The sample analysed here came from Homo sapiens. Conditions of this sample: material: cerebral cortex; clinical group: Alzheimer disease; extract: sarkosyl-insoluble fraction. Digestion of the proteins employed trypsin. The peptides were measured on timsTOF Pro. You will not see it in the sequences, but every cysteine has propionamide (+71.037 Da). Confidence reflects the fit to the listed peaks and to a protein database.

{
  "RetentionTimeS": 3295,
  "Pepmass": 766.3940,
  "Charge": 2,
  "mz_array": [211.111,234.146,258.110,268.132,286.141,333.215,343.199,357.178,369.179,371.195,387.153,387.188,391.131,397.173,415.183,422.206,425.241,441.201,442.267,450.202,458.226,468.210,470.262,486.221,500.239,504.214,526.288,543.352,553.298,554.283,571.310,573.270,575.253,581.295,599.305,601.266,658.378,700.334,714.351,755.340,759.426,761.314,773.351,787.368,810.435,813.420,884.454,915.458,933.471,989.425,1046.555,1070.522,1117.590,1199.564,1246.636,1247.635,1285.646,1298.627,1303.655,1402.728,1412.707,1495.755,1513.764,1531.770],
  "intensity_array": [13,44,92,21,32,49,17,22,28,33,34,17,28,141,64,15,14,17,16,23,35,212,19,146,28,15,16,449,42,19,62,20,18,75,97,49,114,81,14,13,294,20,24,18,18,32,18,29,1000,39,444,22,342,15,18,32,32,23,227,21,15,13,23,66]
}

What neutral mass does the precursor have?
1530.773 Da, where the mass equals 2 times (m/z − 1.00728).

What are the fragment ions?
y2+ (234.146), y3+ (333.215), y5+ (543.352), y6+ (658.378), y7+ (759.426), y8+ (933.471), y9+ (1046.555), y10+ (1117.590), y11+ (1246.636), y12+ (1303.655), y13+ (1402.728), b3+ (286.141), b4+ (415.183), b5+ (486.221), b6+ (599.305), b7+ (773.351), b9+ (989.425), b11+ (1199.564), b12+ (1298.627), y8-H2O+ (915.458), y12-H2O+ (1285.646), b2-H2O+ (211.111), b3-H2O+ (268.132), b4-H2O+ (397.173), b5-H2O+ (468.210), b6-H2O+ (581.295), b7-H2O+ (755.340), a4+ (387.188), a5+ (458.226), a6+ (571.310), prec+ (1531.770), int(GEA) (258.110), int(VGEA) (357.178), int(GEAI) (371.195), int(CTD) (391.131), int(DPLV) (425.241), int(ICTD) (504.214)

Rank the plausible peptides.
EVGEAICTDPLVSK
Est. probability: 99%